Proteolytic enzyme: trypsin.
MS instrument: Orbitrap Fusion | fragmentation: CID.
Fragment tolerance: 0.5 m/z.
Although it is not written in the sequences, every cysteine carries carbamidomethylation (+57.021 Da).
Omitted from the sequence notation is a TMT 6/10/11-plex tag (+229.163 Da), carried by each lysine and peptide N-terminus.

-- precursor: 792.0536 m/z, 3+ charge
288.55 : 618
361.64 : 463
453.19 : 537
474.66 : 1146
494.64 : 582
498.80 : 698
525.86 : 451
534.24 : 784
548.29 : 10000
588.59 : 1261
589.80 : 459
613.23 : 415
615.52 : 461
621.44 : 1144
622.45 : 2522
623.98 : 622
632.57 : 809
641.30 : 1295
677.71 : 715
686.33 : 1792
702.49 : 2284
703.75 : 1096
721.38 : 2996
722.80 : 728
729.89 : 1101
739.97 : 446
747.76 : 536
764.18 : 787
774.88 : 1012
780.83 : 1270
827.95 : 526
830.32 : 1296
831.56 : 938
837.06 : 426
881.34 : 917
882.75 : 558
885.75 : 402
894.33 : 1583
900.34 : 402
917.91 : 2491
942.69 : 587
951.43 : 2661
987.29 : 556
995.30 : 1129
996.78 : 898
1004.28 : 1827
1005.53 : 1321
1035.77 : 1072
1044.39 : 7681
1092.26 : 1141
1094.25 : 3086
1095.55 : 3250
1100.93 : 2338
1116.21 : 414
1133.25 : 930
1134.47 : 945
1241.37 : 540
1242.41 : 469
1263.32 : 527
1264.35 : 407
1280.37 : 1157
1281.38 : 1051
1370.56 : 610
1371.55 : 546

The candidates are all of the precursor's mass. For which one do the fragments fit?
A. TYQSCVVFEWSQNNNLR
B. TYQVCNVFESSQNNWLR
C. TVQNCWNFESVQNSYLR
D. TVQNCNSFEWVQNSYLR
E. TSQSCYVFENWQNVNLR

Candidate B, TYQVCNVFESSQNNWLR. Matching the b and y ions to the spectrum gives 4 for A, 19 for B, 6 for C, 2 for D and 2 for E.

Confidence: firm
Annotated peaks: b8 2+ = 621.44 | b3 = 622.45 | y10 2+ = 641.30 | b9 2+ = 686.33 | y5 = 702.49 | b4 = 721.38 | y6 = 830.32 | b12 2+ = 837.06 | b5 = 881.34 | b13 2+ = 894.33 | y7-NH3 = 900.34 | b14 2+ = 951.43 | b6 = 995.30 | y8 = 1004.28 | b15 2+ = 1044.39 | b7 = 1094.25 | b16 2+ = 1100.93 | y10 = 1280.37 | y10 iso1 = 1281.38 | b9 = 1370.56 | b9 iso1 = 1371.55